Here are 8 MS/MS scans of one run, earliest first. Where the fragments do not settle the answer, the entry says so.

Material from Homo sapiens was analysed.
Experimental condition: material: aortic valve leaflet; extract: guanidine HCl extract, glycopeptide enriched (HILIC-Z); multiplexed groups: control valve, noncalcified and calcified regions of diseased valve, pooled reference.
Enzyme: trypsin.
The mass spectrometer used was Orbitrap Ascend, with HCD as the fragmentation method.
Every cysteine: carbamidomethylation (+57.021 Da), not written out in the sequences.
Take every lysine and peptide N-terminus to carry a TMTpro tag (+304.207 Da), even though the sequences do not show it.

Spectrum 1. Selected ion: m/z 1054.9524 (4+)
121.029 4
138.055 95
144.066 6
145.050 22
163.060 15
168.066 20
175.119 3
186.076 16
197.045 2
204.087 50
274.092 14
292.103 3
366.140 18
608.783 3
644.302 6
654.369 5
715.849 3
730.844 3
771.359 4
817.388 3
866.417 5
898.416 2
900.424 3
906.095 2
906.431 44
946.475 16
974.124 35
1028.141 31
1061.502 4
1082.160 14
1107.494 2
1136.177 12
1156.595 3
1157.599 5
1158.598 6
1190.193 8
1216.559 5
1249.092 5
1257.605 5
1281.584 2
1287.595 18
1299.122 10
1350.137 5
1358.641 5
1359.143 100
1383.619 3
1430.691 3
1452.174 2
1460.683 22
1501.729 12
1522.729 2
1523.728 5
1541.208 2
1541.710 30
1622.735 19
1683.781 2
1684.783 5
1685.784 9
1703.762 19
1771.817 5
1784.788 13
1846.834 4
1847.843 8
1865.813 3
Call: YRCNDTIPEDYETHQLR plus an N-glycan near 1703 Da; its composition is open (confidence 0.90)
Peaks accounted for:
121.029 4 n/a
138.055 95 oxonium HexNAc fragment
144.066 6 oxonium HexNAc fragment
145.050 22 n/a
163.060 15 n/a
168.066 20 oxonium HexNAc-2H2O
175.119 3 y1
186.076 16 oxonium HexNAc-H2O
197.045 2 n/a
204.087 50 oxonium HexNAc
274.092 14 n/a
292.103 3 n/a
366.140 18 oxonium HexHexNAc
608.783 3 n/a
644.302 6 y10^2
654.369 5 y5
715.849 3 n/a
730.844 3 Y2^4
771.359 4 Y3^4
817.388 3 n/a
866.417 5 n/a
898.416 2 n/a
900.424 3 n/a
906.095 2 n/a
906.431 44 Y1^3
946.475 16 y7
974.124 35 Y2^3
1028.141 31 Y3^3
1061.502 4 y8
1082.160 14 Y4^3
1107.494 2 n/a
1136.177 12 Y5^3
1156.595 3 n/a
1157.599 5 n/a
1158.598 6 n/a
1190.193 8 n/a
1216.559 5 n/a
1249.092 5 n/a
1257.605 5 Y0^2
1281.584 2 n/a
1287.595 18 y10
1299.122 10 n/a
1350.137 5 n/a
1358.641 5 n/a
1359.143 100 Y1^2
1383.619 3 n/a
1430.691 3 n/a
1452.174 2 n/a
1460.683 22 Y2^2
1501.729 12 y12
1522.729 2 n/a
1523.728 5 n/a
1541.208 2 n/a
1541.710 30 Y3^2
1622.735 19 Y4^2
1683.781 2 n/a
1684.783 5 n/a
1685.784 9 n/a
1703.762 19 Y5^2
1771.817 5 n/a
1784.788 13 n/a
1846.834 4 n/a
1847.843 8 n/a
1865.813 3 n/a

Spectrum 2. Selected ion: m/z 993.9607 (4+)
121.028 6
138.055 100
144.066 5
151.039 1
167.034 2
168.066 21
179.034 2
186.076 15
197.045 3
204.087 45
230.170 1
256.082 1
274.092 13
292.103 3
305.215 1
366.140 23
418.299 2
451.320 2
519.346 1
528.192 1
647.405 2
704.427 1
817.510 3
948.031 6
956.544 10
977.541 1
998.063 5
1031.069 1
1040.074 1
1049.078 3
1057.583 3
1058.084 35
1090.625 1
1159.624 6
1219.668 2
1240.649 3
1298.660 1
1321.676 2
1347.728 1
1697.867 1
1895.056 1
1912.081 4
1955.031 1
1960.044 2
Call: LTQGICLEQNK carrying about 2061 Da of N-glycan of unsettled composition (confidence 0.90)
Peaks accounted for:
121.028 6 n/a
138.055 100 oxonium HexNAc fragment
144.066 5 oxonium HexNAc fragment
151.039 1 n/a
167.034 2 n/a
168.066 21 oxonium HexNAc-2H2O
179.034 2 n/a
186.076 15 oxonium HexNAc-H2O
197.045 3 n/a
204.087 45 oxonium HexNAc
230.170 1 n/a
256.082 1 n/a
274.092 13 n/a
292.103 3 n/a
305.215 1 tag ion
366.140 23 oxonium HexHexNAc
418.299 2 b1
451.320 2 y1
519.346 1 b2
528.192 1 oxonium Hex2HexNAc
647.405 2 b3
704.427 1 b4
817.510 3 b5
948.031 6 n/a
956.544 10 Y0^2
977.541 1 b6
998.063 5 n/a
1031.069 1 n/a
1040.074 1 n/a
1049.078 3 n/a
1057.583 3 n/a
1058.084 35 Y1^2
1090.625 1 b7
1159.624 6 Y2^2
1219.668 2 b8
1240.649 3 Y3^2
1298.660 1 n/a
1321.676 2 Y4^2
1347.728 1 b9
1697.867 1 n/a
1895.056 1 n/a
1912.081 4 Y0
1955.031 1 n/a
1960.044 2 n/a

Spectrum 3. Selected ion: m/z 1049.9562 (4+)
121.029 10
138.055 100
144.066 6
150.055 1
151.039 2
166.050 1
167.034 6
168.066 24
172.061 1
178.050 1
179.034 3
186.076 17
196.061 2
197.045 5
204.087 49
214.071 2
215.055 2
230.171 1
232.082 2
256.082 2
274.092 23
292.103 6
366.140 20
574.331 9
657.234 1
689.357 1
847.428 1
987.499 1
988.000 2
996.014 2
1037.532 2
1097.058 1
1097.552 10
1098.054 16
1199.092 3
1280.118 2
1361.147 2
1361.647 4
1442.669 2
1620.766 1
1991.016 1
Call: no confident match

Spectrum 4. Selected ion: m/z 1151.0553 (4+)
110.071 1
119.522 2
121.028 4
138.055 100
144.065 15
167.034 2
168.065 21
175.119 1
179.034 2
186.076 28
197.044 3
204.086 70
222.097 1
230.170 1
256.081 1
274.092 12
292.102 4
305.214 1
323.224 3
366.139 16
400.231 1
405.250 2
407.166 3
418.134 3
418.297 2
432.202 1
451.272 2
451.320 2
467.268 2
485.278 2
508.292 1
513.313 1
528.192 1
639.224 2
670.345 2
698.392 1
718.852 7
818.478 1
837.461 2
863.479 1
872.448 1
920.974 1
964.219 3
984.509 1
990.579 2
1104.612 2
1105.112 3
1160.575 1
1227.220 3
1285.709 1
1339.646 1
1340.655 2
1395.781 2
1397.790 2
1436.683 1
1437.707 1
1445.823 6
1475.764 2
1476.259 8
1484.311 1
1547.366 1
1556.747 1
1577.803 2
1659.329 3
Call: not identified

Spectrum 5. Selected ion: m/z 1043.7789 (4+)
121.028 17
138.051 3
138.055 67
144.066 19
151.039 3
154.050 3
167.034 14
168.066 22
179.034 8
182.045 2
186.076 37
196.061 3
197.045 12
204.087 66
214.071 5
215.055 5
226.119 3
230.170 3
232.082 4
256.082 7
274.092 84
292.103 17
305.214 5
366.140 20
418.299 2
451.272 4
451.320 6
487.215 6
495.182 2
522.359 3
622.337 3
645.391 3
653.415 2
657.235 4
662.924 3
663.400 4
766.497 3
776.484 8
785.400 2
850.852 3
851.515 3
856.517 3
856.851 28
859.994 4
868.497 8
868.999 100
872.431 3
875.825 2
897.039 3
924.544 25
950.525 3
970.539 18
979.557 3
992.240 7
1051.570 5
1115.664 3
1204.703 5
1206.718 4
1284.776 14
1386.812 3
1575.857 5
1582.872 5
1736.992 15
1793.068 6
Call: SATVIPEIEGIKAEAK, carrying O-linked sugar of composition HexNAc2Hex2NeuAc3 (+1603.551 Da) at an undetermined site (confidence 0.90)
Peaks accounted for:
121.028 17 n/a
138.051 3 n/a
138.055 67 oxonium HexNAc fragment
144.066 19 oxonium HexNAc fragment
151.039 3 n/a
154.050 3 n/a
167.034 14 n/a
168.066 22 oxonium HexNAc-2H2O
179.034 8 n/a
182.045 2 n/a
186.076 37 oxonium HexNAc-H2O
196.061 3 n/a
197.045 12 n/a
204.087 66 oxonium HexNAc
214.071 5 n/a
215.055 5 n/a
226.119 3 n/a
230.170 3 n/a
232.082 4 n/a
256.082 7 n/a
274.092 84 oxonium NeuAc-H2O
292.103 17 oxonium NeuAc
305.214 5 tag ion
366.140 20 oxonium HexHexNAc
418.299 2 n/a
451.272 4 n/a
451.320 6 y1
487.215 6 n/a
495.182 2 n/a
522.359 3 y2
622.337 3 n/a
645.391 3 b4-18
653.415 2 n/a
657.235 4 oxonium HexHexNAcNeuAc
662.924 3 y7^2
663.400 4 b4
766.497 3 n/a
776.484 8 b5
785.400 2 n/a
850.852 3 n/a
851.515 3 n/a
856.517 3 n/a
856.851 28 Y0^3
859.994 4 n/a
868.497 8 n/a
868.999 100 n/a
872.431 3 n/a
875.825 2 n/a
897.039 3 y11^2
924.544 25 Y1^3
950.525 3 n/a
970.539 18 n/a
979.557 3 n/a
992.240 7 n/a
1051.570 5 n/a
1115.664 3 b8
1204.703 5 n/a
1206.718 4 n/a
1284.776 14 Y0^2
1386.812 3 n/a
1575.857 5 n/a
1582.872 5 n/a
1736.992 15 n/a
1793.068 6 y11

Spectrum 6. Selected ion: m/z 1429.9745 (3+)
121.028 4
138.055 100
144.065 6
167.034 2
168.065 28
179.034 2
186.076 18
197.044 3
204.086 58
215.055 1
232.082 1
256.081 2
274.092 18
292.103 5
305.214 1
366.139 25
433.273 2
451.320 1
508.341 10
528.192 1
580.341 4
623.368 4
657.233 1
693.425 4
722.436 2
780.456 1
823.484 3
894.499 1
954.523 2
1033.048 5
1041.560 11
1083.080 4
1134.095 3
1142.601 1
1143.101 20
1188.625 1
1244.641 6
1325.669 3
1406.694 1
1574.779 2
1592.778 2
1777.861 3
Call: GAFISN[Glycan:HexNAc4Hex5NeuAc2]FSMTVDGK with an M+1 precursor (confidence 0.90)
Peaks accounted for:
121.028 4 n/a
138.055 100 oxonium HexNAc fragment
144.065 6 oxonium HexNAc fragment
167.034 2 n/a
168.065 28 oxonium HexNAc-2H2O
179.034 2 n/a
186.076 18 oxonium HexNAc-H2O
197.044 3 n/a
204.086 58 oxonium HexNAc
215.055 1 n/a
232.082 1 n/a
256.081 2 n/a
274.092 18 oxonium NeuAc-H2O
292.103 5 oxonium NeuAc
305.214 1 tag ion
366.139 25 oxonium HexHexNAc
433.273 2 b2
451.320 1 y1
508.341 10 y2
528.192 1 oxonium Hex2HexNAc
580.341 4 b3
623.368 4 y3
657.233 1 oxonium HexHexNAcNeuAc
693.425 4 b4
722.436 2 y4
780.456 1 b5
823.484 3 y5
894.499 1 b6
954.523 2 y6
1033.048 5 n/a
1041.560 11 b7
1083.080 4 n/a
1134.095 3 n/a
1142.601 1 n/a
1143.101 20 Y1^2
1188.625 1 y8
1244.641 6 Y2^2
1325.669 3 Y3^2
1406.694 1 Y4^2
1574.779 2 b12
1592.778 2 n/a
1777.861 3 n/a

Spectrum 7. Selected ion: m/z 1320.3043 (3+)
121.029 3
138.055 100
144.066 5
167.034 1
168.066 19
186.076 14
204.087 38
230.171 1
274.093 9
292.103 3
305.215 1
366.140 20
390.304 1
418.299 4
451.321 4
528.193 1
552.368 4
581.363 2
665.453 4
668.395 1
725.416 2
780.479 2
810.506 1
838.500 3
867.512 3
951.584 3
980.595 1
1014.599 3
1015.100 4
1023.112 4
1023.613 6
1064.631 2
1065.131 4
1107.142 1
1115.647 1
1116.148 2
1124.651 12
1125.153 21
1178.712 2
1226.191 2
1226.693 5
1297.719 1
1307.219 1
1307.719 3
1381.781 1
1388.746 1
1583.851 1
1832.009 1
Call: IYSGILN[Glycan:HexNAc4Hex5NeuAc1]LSDITK (confidence 0.90)
Peaks accounted for:
121.029 3 n/a
138.055 100 oxonium HexNAc fragment
144.066 5 oxonium HexNAc fragment
167.034 1 n/a
168.066 19 oxonium HexNAc-2H2O
186.076 14 oxonium HexNAc-H2O
204.087 38 oxonium HexNAc
230.171 1 n/a
274.093 9 oxonium NeuAc-H2O
292.103 3 oxonium NeuAc
305.215 1 tag ion
366.140 20 oxonium HexHexNAc
390.304 1 a1
418.299 4 b1
451.321 4 y1
528.193 1 oxonium Hex2HexNAc
552.368 4 y2
581.363 2 b2
665.453 4 y3
668.395 1 b3
725.416 2 b4
780.479 2 y4
810.506 1 a5
838.500 3 b5
867.512 3 y5
951.584 3 b6
980.595 1 y6
1014.599 3 n/a
1015.100 4 n/a
1023.112 4 Y0^2
1023.613 6 Y0^2 M+1
1064.631 2 n/a
1065.131 4 n/a
1107.142 1 n/a
1115.647 1 n/a
1116.148 2 n/a
1124.651 12 Y1^2
1125.153 21 Y1^2 M+1
1178.712 2 b8
1226.191 2 Y2^2
1226.693 5 Y2^2 M+1
1297.719 1 n/a
1307.219 1 Y3^2
1307.719 3 Y3^2 M+1
1381.781 1 n/a
1388.746 1 n/a
1583.851 1 n/a
1832.009 1 n/a

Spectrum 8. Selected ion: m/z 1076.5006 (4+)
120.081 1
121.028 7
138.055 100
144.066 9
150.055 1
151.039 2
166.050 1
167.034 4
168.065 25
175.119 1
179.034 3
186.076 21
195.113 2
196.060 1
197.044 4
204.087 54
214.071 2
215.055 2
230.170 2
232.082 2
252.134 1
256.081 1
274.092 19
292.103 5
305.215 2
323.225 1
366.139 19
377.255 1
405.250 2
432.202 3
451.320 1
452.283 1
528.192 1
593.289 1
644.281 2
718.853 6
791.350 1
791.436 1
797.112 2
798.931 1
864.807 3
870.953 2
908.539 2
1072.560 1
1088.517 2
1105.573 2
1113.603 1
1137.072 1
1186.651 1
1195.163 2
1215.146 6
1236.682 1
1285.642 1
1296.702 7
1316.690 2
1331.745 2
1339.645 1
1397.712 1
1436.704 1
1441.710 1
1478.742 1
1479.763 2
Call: DLQSLEDILHQVEN[Glycan:HexNAc4Hex5NeuAc1]K (confidence 0.90)
Peaks accounted for:
120.081 1 n/a
121.028 7 n/a
138.055 100 oxonium HexNAc fragment
144.066 9 oxonium HexNAc fragment
150.055 1 n/a
151.039 2 n/a
166.050 1 n/a
167.034 4 n/a
168.065 25 oxonium HexNAc-2H2O
175.119 1 n/a
179.034 3 n/a
186.076 21 oxonium HexNAc-H2O
195.113 2 n/a
196.060 1 n/a
197.044 4 n/a
204.087 54 oxonium HexNAc
214.071 2 n/a
215.055 2 n/a
230.170 2 n/a
232.082 2 n/a
252.134 1 n/a
256.081 1 n/a
274.092 19 oxonium NeuAc-H2O
292.103 5 oxonium NeuAc
305.215 2 tag ion
323.225 1 n/a
366.139 19 oxonium HexHexNAc
377.255 1 n/a
405.250 2 n/a
432.202 3 n/a
451.320 1 y1
452.283 1 n/a
528.192 1 oxonium Hex2HexNAc
593.289 1 n/a
644.281 2 n/a
718.853 6 n/a
791.350 1 n/a
791.436 1 n/a
797.112 2 Y0^3
798.931 1 b11^2
864.807 3 Y1^3
870.953 2 n/a
908.539 2 n/a
1072.560 1 n/a
1088.517 2 n/a
1105.573 2 b7
1113.603 1 n/a
1137.072 1 n/a
1186.651 1 n/a
1195.163 2 Y0^2
1215.146 6 n/a
1236.682 1 n/a
1285.642 1 n/a
1296.702 7 Y1^2
1316.690 2 n/a
1331.745 2 b9
1339.645 1 n/a
1397.712 1 n/a
1436.704 1 n/a
1441.710 1 n/a
1478.742 1 n/a
1479.763 2 n/a